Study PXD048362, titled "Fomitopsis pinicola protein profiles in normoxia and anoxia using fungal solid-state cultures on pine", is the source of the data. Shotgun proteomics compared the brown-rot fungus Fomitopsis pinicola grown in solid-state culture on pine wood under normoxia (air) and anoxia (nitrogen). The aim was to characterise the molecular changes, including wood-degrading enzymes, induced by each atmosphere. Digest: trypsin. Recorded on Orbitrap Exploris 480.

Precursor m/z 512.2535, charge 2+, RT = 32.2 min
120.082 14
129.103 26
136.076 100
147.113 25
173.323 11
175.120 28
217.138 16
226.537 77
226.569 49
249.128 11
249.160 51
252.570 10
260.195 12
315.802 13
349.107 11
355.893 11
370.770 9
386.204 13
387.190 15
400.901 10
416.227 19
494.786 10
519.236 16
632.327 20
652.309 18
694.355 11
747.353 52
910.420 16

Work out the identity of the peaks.
129.103 y1-H2O
136.076 imm Y
147.113 y1
249.160 a2
386.204 y3-H2O
387.190 y3-NH3
519.236 y4
632.327 y5
747.353 y6
910.420 y7

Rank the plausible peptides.
LYDLDQEK - firm, 99%

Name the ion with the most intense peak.
m/z 136.076 = imm Y; the immonium ion of tyrosine.

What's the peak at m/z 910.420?
Ion y7 is the peak at m/z 910.420: the last 7 residues (YDLDQEK), charge 1+.

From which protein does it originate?
DNA replication licensing factor MCM2 (DAEQUDRAFT_673754, A0A165NNX1, Daedalea quercina), residues 628 to 635; the same sequence is also encoded elsewhere (other genes: 1).

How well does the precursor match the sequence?
The mass error is +0.4 ppm, as the calculated m/z is 512.2533.